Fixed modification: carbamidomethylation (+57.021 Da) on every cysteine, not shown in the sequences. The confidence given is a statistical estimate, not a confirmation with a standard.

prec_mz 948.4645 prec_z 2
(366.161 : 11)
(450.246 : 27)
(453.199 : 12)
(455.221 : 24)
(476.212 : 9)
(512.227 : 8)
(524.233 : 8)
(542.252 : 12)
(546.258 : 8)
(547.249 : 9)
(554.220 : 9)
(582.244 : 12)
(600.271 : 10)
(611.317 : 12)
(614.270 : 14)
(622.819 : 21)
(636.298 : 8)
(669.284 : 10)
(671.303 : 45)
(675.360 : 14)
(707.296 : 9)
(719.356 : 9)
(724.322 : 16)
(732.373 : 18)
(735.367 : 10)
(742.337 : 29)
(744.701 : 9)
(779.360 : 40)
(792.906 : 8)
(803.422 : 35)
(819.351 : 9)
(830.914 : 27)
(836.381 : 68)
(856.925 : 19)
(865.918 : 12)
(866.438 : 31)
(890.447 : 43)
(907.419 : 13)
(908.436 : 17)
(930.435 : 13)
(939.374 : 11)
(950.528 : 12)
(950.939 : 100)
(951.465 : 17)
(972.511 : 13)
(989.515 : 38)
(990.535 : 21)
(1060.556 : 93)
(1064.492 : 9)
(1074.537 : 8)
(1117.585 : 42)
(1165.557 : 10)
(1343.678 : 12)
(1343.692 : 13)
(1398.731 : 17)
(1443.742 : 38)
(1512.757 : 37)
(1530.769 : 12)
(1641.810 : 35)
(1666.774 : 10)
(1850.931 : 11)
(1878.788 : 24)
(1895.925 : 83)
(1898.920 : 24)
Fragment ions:
  366.161 y3
  450.246 b4
  453.199 y4
  675.360 b7
  732.373 b8
  779.360 y7
  803.422 b9
  819.351 y8-NH3
  836.381 y8
  856.925 b19-H2O²⁺
  865.918 b19²⁺
  890.447 b10
  907.419 y9
  989.515 b11
  1060.556 b12
  1117.585 b13
  1443.742 b16
  1512.757 b17-H2O
  1530.769 b17
  1641.810 b18-H2O
  1895.925 precursor
Likeliest peptide: AHLQGPAGASVAGPQTSEAF, 99%
Mods: none
Molecular formula: C82H126N24O28
Monoisotopic mass: 1894.9173 Da
Error: -1.5 ppm
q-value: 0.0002
Measured neutral mass: 1894.914 Da
Order not fixed by the main ion series: A1-Q4, G5-A7, P14-T16, E18-A19

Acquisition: Organism of origin: Homo sapiens. Protein cleavage by trypsin. The instrument used was timsTOF Pro. Fragments with a clear isotope pattern were recalculated as singly charged ions.